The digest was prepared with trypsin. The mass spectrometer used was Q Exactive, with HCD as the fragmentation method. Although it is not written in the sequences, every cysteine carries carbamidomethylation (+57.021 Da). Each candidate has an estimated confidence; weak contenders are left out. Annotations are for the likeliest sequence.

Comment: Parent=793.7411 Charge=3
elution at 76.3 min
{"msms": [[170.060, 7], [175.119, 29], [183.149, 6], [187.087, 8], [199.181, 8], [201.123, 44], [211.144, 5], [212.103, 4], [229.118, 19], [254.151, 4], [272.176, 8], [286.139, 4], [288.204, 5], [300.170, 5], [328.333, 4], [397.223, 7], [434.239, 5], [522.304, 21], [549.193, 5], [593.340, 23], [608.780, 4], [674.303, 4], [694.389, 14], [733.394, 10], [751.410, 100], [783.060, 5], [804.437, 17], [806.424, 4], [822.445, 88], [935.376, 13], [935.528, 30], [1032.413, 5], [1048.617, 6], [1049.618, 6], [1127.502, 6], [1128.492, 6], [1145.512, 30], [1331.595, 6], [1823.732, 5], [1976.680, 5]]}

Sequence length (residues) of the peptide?
Its length is 22 residues.

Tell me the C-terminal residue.
Arginine [R].

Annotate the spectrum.
175.119 y1, 288.204 y2, 522.304 y4, 593.340 y5, 694.389 y6, 751.410 y7, 822.445 y8, 935.528 y9, 1048.617 y10, 229.118 b2, 286.139 b3, 935.376 b9, 1145.512 b11, 1331.595 b12, 434.239 y3-NH3, 733.394 y7-H2O, 804.437 y8-H2O, 1127.502 b11-H2O, 1128.492 b11-NH3, 201.123 a2, 183.149 int(PL-CO), 211.144 int(PL), 272.176 int(LW-CO), 300.170 int(LW), 397.223 int(PLW), 1049.618 y10 isotope

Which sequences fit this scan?
1. DIGTGFNDDPLWLIAGTAAYLR, probability 99%

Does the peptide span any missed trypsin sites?
None were missed.

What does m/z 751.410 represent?
m/z 751.410 corresponds to y7, i.e. the last 7 residues (GTAAYLR), charge 1+.

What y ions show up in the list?
y1, y2, y4, y5, y6, y7, y8, y9 and y10.

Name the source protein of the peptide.
Glycosyl transferase (CGS50_012730, A0A2J4JKY8, Faecalibacterium prausnitzii), residues 408 to 429; number of other genes with the same peptide: 7.